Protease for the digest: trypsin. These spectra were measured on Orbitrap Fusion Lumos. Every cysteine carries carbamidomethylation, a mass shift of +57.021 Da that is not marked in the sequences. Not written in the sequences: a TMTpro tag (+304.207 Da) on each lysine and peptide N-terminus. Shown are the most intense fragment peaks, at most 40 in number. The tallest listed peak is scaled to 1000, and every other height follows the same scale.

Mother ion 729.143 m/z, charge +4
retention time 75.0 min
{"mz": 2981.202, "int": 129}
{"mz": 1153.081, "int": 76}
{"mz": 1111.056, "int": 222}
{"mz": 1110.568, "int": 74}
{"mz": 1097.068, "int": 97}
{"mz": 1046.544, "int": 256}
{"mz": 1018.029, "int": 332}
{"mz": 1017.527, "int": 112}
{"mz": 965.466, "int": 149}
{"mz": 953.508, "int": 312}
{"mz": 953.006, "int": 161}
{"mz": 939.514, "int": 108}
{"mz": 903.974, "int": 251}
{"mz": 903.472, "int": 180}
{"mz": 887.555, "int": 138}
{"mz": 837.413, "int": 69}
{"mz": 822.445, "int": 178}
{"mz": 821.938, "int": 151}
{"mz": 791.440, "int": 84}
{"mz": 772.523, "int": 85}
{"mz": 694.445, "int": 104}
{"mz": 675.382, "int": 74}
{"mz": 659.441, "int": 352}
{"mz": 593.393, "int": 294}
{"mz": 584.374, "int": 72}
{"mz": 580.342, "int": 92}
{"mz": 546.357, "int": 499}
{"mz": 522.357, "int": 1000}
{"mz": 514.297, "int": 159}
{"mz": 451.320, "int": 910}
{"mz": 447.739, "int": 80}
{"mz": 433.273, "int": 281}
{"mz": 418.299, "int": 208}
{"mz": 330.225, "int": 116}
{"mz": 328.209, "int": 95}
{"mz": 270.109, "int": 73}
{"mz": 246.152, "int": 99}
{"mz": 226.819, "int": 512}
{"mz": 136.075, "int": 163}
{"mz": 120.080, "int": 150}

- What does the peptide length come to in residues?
  It contains 20 residues.

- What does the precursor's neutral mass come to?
  The expression (m/z − 1.00728) × 4 evaluates to 2912.543 Da.

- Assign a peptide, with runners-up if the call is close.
    QILLDTYYGRDYVEGETAAK (0.99)

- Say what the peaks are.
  {"451.320": "y1+", "522.357": "y2+", "593.393": "y3+", "694.445": "y4+", "433.273": "b1+", "546.357": "b2+", "659.441": "b3+", "772.523": "b4+", "887.555": "b5+", "821.938": "b11++", "903.472": "b12++", "953.006": "b13++", "1017.527": "b14++", "1110.568": "b16++", "136.075": "immonium Y", "822.445": "b11++ iso1", "903.974": "b12++ iso1", "953.508": "b13++ iso1"}

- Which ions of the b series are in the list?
  b1, b2, b3, b4, b5, b11, b12, b13, b14 and b16.